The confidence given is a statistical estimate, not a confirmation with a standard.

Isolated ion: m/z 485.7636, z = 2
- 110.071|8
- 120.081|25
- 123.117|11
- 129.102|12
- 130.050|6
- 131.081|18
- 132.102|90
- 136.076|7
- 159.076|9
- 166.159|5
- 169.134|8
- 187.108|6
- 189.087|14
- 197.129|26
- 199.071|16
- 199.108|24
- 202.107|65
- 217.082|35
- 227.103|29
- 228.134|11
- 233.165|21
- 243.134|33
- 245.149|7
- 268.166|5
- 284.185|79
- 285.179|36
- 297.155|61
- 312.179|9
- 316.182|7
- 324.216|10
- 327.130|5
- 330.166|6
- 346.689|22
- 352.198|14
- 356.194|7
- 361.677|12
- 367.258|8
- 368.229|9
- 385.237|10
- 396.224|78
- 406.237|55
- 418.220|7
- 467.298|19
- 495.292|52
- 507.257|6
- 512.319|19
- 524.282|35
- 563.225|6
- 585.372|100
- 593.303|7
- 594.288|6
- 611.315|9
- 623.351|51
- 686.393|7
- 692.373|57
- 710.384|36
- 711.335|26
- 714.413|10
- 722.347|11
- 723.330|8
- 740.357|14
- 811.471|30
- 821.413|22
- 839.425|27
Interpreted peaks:
- 132.102: y1
- 197.129: b2
- 268.166: b3
- 396.224: b4
- 495.292: b5
- 623.351: b6
- 710.384: b7
- 839.425: b8
- 243.134: y2-H2O
- 330.166: y3-H2O
- 692.373: b7-H2O
- 821.413: b8-H2O
- 169.134: a2
- 368.229: a4
- 467.298: a5
- 297.155: internal PAQ
- 356.194: internal QVQ
- 524.282: internal PAQVQ
- 611.315: internal PAQVQS
Rank 1: VPAQVQSEI
Confidence in the match: 95%
Molecular formula: C42H71N11O15
Intensity explained: 43%
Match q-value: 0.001
Protein's organism: Homo sapiens
Residues the ladder does not order: V1-P2

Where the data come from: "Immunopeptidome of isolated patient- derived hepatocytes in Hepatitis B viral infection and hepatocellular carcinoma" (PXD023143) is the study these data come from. The material is from Homo sapiens. Conditions of this sample: extract: HLA-I bound peptides (immunoprecipitation). No enzymatic digestion preceded the measurement of these peptides. Acquisition: HCD on Orbitrap Fusion Lumos.